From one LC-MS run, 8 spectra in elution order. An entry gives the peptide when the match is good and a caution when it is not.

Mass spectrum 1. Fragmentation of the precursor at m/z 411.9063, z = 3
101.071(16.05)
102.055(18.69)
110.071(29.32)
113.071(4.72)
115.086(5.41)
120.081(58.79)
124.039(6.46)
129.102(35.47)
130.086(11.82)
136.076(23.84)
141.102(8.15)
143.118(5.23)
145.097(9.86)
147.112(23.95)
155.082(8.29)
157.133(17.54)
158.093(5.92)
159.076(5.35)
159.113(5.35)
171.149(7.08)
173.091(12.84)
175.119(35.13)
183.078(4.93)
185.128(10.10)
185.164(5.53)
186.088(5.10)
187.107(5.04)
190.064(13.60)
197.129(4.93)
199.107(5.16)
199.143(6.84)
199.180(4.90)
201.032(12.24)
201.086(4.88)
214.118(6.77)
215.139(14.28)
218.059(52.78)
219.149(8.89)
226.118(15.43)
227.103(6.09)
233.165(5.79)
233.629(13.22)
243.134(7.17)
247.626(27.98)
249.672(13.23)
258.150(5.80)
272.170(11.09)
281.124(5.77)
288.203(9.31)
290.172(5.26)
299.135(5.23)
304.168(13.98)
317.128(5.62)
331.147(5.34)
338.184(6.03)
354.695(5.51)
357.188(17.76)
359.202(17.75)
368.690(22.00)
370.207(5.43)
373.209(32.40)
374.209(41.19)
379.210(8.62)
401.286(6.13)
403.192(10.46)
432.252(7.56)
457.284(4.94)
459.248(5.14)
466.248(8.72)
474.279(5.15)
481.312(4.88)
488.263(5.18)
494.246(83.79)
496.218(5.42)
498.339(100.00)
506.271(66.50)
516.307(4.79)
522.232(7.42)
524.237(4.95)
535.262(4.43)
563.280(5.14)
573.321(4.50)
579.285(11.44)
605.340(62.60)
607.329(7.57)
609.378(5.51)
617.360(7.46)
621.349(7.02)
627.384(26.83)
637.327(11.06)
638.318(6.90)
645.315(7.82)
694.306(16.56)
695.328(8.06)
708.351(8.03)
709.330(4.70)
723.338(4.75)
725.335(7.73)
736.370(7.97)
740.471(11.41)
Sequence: RAEHLEPLLR
Probability: 0.50
Other possibilities: RAEHLEPILR - 0.50
Identified fragments (best match):
102.055  E immonium
110.071  H immonium
158.093  y1-NH3
175.119  y1
247.626  b4++
249.672  y4++
288.203  y2
304.168  b5++
357.188  b3
368.690  b6++
401.286  y3
466.248  a4
481.312  y4-NH3
494.246  b4
498.339  y4
607.329  b5
617.360  p++
627.384  y5
736.370  b6
740.471  y6

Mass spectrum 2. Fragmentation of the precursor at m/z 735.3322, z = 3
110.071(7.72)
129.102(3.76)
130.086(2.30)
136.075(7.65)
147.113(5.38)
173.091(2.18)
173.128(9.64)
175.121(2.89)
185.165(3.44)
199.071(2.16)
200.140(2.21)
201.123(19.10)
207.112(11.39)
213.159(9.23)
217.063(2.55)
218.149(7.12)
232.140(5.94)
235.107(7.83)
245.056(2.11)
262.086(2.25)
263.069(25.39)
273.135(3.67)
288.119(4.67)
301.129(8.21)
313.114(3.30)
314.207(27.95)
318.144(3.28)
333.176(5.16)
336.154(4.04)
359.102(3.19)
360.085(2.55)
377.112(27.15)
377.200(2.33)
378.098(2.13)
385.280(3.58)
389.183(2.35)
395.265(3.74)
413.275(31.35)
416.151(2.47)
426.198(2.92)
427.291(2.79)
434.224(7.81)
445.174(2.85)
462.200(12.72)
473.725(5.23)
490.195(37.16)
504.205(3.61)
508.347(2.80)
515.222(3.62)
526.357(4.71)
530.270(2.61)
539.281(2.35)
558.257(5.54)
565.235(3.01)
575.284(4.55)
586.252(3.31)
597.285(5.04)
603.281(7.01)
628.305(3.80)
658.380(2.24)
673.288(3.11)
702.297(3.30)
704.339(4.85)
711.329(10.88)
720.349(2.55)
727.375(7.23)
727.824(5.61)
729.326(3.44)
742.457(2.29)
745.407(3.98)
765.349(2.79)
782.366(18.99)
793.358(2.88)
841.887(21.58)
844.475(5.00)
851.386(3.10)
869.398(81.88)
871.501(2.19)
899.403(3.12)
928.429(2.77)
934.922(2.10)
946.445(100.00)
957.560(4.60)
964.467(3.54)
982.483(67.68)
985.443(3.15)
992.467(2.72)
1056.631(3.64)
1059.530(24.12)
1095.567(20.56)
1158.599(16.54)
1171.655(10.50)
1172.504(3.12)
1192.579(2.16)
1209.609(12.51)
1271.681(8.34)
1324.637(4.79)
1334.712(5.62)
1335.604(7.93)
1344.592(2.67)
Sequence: AYTADPGALGDYGHLHSMDGR
Probability: 0.90
Mass error: -0.2 ppm
Residues whose order the peaks leave open: A1-Y2, G7-A8, G10-D11, Y12-L15, S17-D19
Identified fragments:
110.071  H immonium
136.075  Y immonium
175.121  y1
207.112  a2
232.140  y2
235.107  b2
318.144  b3-H2O
336.154  b3
389.183  b4-H2O
504.205  b5-H2O
565.235  y5
702.297  y6
729.326  y13++
793.358  y15++
841.887  y16++
899.403  y17++
934.922  y18++
985.443  y19++
1172.504  y10
1344.592  y12

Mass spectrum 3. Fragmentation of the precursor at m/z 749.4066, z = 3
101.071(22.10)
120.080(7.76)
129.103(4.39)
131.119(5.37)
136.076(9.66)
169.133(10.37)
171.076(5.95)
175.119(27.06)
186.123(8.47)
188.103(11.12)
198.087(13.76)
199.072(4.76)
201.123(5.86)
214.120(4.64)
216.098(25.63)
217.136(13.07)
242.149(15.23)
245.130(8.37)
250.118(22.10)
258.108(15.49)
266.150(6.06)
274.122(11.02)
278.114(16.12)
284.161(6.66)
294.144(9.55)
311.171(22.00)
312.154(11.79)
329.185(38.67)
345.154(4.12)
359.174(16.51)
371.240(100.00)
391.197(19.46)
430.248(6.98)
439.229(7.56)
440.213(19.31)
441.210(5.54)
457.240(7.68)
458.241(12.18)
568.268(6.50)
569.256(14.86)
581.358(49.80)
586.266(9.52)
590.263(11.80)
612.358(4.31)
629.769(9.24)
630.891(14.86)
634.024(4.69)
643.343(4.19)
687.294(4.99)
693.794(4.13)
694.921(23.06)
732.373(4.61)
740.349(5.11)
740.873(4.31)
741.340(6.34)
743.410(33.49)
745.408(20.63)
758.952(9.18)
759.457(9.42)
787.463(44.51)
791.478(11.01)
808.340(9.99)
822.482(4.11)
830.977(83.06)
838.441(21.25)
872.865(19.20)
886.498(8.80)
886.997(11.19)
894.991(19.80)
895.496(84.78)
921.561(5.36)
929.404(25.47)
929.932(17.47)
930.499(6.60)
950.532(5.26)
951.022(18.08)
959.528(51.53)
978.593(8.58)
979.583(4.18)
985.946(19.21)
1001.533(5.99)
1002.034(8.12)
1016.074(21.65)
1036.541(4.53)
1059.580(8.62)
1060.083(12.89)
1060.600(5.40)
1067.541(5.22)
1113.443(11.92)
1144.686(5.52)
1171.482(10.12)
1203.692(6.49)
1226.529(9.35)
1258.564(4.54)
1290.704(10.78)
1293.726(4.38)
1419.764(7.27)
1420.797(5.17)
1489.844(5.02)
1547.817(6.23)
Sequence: QSIQESGQQVPILVRPDPVR
Probability: 0.90
Mass error: -8.9 ppm
Residues whose order the peaks leave open: P11-D17, P18-V19
Identified fragments:
101.071  a1
175.119  y1
186.123  y3++
188.103  a2
198.087  b2-H2O
199.072  b2-NH3
201.123  internal SI
216.098  b2
242.149  internal IQ
258.108  internal QE
311.171  b3-H2O
312.154  b3-NH3
329.185  b3
371.240  y3
439.229  b4-H2O
440.213  b4-NH3
457.240  b4
568.268  b5-H2O
569.256  b5-NH3
581.358  y10++
630.891  y11++
694.921  y12++
743.410  p-H2O+++
758.952  y13++
759.457  y13++ isotope
787.463  y14++
830.977  y15++
886.498  y16-H2O++
886.997  y16-H2O++ isotope
895.496  y16++
951.022  y17-NH3++
959.528  y17++
1016.074  y18++
1059.580  y19++
1060.083  y19++ isotope
1144.686  y10-NH3
Likely interfering peptide: IMNVIGEPVDEAGPLVTAHKR [z=3] - b2 245.130, b3 359.174, b4 458.241, y5 612.358, y8 921.561

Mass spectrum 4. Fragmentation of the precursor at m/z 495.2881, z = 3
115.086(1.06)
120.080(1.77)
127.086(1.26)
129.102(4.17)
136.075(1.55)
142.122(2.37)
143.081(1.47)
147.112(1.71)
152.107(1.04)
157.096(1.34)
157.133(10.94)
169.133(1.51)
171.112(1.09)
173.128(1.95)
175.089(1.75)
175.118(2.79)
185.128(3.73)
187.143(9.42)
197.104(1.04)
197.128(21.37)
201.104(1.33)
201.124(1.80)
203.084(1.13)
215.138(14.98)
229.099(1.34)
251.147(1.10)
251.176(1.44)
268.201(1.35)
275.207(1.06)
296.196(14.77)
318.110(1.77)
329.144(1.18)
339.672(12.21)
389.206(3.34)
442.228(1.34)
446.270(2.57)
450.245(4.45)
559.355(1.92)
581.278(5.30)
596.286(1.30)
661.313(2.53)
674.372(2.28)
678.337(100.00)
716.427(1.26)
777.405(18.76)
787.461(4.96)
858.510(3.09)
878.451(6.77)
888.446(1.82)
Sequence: AIAAADLAAAIAADKK
Probability: 0.90
Mass error: +1.3 ppm
Residues whose order the peaks leave open: A1-I2, A3-L7, A10-D14
Identified fragments:
129.102  y1-H2O
147.112  y1
157.133  a2
185.128  b2
275.207  y2
716.427  y7
787.461  y8
858.510  y9
Likely interfering peptide: LTVPMFQR [z=2] - y1 175.118, b2 215.138, y3 450.245, y5 678.337, y6 777.405, y7 878.451

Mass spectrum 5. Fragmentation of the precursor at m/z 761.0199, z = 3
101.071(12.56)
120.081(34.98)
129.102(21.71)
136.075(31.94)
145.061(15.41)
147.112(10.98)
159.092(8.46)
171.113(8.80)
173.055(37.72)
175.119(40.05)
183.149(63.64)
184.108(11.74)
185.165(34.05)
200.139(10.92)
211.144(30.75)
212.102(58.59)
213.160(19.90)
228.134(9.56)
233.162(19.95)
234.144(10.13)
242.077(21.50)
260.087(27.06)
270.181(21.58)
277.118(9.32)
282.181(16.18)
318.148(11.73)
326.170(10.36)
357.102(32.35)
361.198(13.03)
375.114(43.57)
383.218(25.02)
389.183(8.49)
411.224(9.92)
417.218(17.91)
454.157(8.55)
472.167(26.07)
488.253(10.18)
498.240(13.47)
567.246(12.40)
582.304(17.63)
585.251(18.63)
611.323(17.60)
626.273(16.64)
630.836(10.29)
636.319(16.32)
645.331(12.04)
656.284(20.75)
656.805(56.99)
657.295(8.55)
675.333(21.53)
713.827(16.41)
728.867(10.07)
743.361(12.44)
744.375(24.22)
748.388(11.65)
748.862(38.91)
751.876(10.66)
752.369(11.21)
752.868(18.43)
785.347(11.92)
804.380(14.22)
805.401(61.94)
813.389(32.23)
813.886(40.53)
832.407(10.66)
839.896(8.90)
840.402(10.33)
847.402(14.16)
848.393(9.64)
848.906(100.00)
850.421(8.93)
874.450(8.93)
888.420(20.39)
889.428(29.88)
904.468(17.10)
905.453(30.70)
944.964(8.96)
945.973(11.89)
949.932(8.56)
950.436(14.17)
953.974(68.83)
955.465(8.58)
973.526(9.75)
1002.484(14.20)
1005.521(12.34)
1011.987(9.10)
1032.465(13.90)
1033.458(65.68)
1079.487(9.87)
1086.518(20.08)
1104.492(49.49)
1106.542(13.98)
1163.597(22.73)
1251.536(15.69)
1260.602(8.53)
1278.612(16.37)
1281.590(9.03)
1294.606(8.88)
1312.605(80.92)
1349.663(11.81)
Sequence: DGSDPIAEFADGTTVGHIDAHR
Probability: 0.99
Mass error: -1.2 ppm
Residues whose order the peaks leave open: D1-G2, G12-T13, A20-H21
Identified fragments:
120.081  F immonium
145.061  a2
173.055  b2
175.119  y1
183.149  internal PI-CO
211.144  internal PI
242.077  b3-H2O
260.087  b3
277.118  internal EF
282.181  internal PIA
326.170  internal DPI
357.102  b4-H2O
375.114  b4
383.218  y3
411.224  internal PIAE
454.157  b5-H2O
472.167  b5
498.240  y4
567.246  b6-H2O
582.304  y11++
585.251  b6
611.323  y5
656.284  b7
675.333  y13++
748.388  y6
748.862  y14++
804.380  y15-H2O++
805.401  y7
813.389  y15++
813.886  y15++ isotope
839.896  y16-H2O++
840.402  y16-NH3++
848.906  y16++
904.468  y8
905.453  y17++
944.964  y18-H2O++
949.932  b19++
950.436  b19++ isotope
953.974  y18++
1002.484  y19-H2O++
1005.521  y9
1163.597  y11
1260.602  y12-H2O
1278.612  y12
1349.663  y13

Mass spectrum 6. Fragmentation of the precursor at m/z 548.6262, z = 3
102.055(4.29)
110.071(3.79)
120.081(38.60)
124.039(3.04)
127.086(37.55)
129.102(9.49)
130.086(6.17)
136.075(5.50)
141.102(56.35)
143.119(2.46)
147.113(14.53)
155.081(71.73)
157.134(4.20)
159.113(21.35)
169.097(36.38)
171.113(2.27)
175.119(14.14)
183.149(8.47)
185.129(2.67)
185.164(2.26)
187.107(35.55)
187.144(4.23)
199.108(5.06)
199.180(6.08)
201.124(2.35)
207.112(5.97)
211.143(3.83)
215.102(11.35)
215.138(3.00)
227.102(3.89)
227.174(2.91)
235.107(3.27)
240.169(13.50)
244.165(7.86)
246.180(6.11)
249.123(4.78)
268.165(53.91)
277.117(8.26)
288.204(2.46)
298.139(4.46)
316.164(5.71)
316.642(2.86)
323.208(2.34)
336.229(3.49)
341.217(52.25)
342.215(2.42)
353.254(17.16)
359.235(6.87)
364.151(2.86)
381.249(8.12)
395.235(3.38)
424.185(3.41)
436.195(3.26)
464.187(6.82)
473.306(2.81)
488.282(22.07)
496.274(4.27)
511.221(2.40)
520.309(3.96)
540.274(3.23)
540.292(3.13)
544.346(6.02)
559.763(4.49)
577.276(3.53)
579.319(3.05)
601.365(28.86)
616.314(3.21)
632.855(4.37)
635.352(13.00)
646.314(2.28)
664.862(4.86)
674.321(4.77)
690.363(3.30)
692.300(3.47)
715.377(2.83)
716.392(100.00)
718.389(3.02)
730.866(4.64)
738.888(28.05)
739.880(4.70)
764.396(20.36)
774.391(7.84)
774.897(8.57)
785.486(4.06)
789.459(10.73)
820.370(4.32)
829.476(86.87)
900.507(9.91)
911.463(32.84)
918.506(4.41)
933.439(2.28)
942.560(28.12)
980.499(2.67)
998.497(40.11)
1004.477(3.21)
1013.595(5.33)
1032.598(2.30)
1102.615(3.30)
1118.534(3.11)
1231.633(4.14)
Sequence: DVTPEALEPLFEKR
Probability: 0.90
Mass error: +0.1 ppm
Residues whose order the peaks leave open: D1-V2, P4-E5, A6-L7, P9-L10, F11-K13
Identified fragments:
102.055  E immonium
120.081  F immonium
175.119  y1
187.107  a2
215.102  b2
298.139  b3-H2O
395.235  y6++
579.319  y4
664.862  y11++
715.377  y12++
789.459  y6
900.507  y7-H2O
918.506  y7
1013.595  y8-H2O
1102.615  y9
Likely interfering peptide: GPLLDLEAIR [z=2] - b2 155.081, b3 268.165, y2 288.204, b4 381.249, y4 488.282, b5 496.274, y5 601.365, y6 716.392, y7 829.476, y8 942.560

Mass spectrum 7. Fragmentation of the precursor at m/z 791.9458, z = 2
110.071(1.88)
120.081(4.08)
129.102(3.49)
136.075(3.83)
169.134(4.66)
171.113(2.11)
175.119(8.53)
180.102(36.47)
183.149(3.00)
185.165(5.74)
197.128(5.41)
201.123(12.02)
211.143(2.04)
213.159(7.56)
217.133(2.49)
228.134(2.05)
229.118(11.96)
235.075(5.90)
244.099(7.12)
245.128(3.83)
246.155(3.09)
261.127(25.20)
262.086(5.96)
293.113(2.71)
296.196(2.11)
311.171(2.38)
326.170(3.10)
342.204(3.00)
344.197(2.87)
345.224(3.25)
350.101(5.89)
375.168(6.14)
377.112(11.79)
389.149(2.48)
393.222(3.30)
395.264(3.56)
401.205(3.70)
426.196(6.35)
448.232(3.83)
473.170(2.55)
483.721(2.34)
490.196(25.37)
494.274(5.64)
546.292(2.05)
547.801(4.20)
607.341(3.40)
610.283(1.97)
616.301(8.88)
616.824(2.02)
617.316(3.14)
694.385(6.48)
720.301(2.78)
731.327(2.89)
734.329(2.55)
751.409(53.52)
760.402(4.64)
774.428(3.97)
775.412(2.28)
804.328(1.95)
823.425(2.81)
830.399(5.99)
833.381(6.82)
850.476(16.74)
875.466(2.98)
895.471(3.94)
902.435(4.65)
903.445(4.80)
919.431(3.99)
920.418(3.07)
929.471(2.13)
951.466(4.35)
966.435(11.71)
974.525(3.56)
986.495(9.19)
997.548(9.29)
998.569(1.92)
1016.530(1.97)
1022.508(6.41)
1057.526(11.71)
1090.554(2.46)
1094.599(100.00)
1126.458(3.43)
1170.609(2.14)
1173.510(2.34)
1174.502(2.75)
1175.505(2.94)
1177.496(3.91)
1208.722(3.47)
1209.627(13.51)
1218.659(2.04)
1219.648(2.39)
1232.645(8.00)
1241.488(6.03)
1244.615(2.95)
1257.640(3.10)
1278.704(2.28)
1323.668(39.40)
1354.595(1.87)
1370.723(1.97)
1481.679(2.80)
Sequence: IVLSIAGVVDPDTQR
Probability: 0.90
Mass error: +2.8 ppm
Residues whose order the peaks leave open: I1-V2, P11-Q14
Identified fragments:
175.119  y1
185.165  a2
213.159  b2
395.264  b4-H2O
616.301  y5
731.327  y6
830.399  y7
929.471  y8
986.495  y9
1057.526  y10
1170.609  y11
1257.640  y12
1370.723  y13
Likely interfering peptide: IM[Oxidation]NDPFVGSLTFAR [z=2] - y2 246.155, b2 261.127, b3 375.168, y3 393.222, b4 490.196, y4 494.274, y6 694.385, y7 751.409, b7 833.381, y8 850.476, y9 997.548, y10 1094.599, y11 1209.627, y12 1323.668

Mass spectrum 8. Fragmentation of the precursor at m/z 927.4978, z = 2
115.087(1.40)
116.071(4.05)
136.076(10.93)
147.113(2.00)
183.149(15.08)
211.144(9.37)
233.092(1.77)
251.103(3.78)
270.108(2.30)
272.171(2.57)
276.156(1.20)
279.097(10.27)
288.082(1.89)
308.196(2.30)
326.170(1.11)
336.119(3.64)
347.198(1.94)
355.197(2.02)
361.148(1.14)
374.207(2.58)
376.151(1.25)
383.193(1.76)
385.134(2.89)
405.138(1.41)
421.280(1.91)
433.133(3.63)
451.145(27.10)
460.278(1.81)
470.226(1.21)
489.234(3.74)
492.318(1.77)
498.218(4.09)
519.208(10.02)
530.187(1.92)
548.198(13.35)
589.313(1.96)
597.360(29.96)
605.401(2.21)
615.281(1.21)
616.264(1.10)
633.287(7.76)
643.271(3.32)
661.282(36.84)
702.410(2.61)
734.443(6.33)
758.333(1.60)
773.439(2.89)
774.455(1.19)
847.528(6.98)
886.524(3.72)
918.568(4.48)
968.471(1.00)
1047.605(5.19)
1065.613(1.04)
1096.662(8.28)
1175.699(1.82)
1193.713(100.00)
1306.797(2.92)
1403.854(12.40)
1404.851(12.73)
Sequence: YDGDPIPPILALEIAEK
Probability: 0.99
Mass error: -0.6 ppm
Residues whose order the peaks leave open: Y1-D2, P8-I9, I14-A15
Identified fragments:
136.076  Y immonium
147.113  y1
183.149  internal PI-CO
211.144  internal PI
251.103  a2
270.108  internal GDP
276.156  y2
279.097  b2
288.082  internal DGD
308.196  internal PIP
326.170  internal DPI
336.119  b3
383.193  internal GDPI
385.134  internal DGDP
421.280  internal IPPI
433.133  b4-H2O
451.145  b4
460.278  y4
492.318  internal PPILA
530.187  b5-H2O
548.198  b5
589.313  y5
597.360  y11++
605.401  internal PPILAL
633.287  a6
643.271  b6-H2O
661.282  b6
702.410  y6
758.333  b7
773.439  y7
886.524  y8
968.471  b9
1096.662  y10
1175.699  y11-H2O
1193.713  y11
1306.797  y12
1403.854  y13
1404.851  y13 isotope

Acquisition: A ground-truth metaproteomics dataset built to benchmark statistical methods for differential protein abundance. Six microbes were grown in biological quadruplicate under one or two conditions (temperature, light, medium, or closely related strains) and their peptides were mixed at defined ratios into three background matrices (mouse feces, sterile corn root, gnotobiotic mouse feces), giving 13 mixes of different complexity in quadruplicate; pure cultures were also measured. Digestion: trypsin. Acquisition: HCD on Orbitrap Exploris 480.